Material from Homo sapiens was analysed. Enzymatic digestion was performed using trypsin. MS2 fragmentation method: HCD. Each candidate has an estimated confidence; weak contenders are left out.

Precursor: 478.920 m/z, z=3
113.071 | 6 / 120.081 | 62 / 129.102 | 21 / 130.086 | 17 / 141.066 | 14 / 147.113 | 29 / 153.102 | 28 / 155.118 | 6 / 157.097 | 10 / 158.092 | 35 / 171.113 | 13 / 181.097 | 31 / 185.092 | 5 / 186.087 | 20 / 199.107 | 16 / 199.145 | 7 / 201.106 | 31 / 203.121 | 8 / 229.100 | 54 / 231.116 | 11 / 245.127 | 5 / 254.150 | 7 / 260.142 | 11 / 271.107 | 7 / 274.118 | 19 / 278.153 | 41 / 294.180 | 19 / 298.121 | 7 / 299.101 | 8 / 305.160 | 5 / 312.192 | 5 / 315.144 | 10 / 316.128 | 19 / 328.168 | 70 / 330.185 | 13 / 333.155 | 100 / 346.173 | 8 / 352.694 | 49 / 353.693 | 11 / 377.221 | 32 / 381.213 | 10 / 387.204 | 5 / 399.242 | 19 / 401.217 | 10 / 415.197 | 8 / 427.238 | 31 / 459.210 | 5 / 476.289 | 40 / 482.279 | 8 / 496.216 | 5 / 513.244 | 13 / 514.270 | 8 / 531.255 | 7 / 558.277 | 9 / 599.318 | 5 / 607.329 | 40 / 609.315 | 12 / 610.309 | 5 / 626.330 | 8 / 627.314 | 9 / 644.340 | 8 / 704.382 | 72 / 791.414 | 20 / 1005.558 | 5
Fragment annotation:
| m/z | ion |
|---|---|
| 147.113 | y1 +K |
| 278.153 | y2 +M |
| 377.221 | y3 +V |
| 476.289 | y4 +V |
| 607.329 | y5 +M |
| 704.382 | y6 +P |
| 352.694 | y6(2+) |
| 791.414 | y7 +S |
| 186.087 | b2 +NA |
| 333.155 | b3 +F |
| 531.255 | b5 +PT |
| 644.340 | b6 +L |
| 129.102 | y1-18 |
| 130.086 | y1-17 |
| 260.142 | y2-18 |
| 387.204 | y7-18(2+) |
| 315.144 | b3-18 |
| 316.128 | b3-17 |
| 513.244 | b5-18 |
| 626.330 | b6-18 |
| 627.314 | b6-17 |
| 158.092 | a2 |
| 305.160 | a3 |
| 157.097 | int SP-28 |
| 171.113 | int PT-28 |
| 181.097 | int PT-18 |
| 185.092 | int SP |
| 199.107 | int PT |
| 199.145 | int VV |
| 201.106 | int PM-28 |
| 203.121 | int MV-28 |
| 229.100 | int PM |
| 231.116 | int MV |
| 245.127 | int FP |
| 294.180 | int PTL-18 |
| 312.192 | int PTL |
| 328.168 | int PMV |
| 330.185 | int MVV |
| 346.173 | int FPT |
| 415.197 | int SPMV |
| 427.238 | int PMVV |
| 558.277 | int PMVVM |
| 120.081 | immonium F |
Likeliest peptide: NAFPTLSPMVVMK (confident, 99%)
Calculated mass: 1433.7411 Da; Matched intensity: 83%; Protein: CLOCK-interacting pacemaker (CIPC, Q9C0C6); Location: 84-96; Taxon: Homo sapiens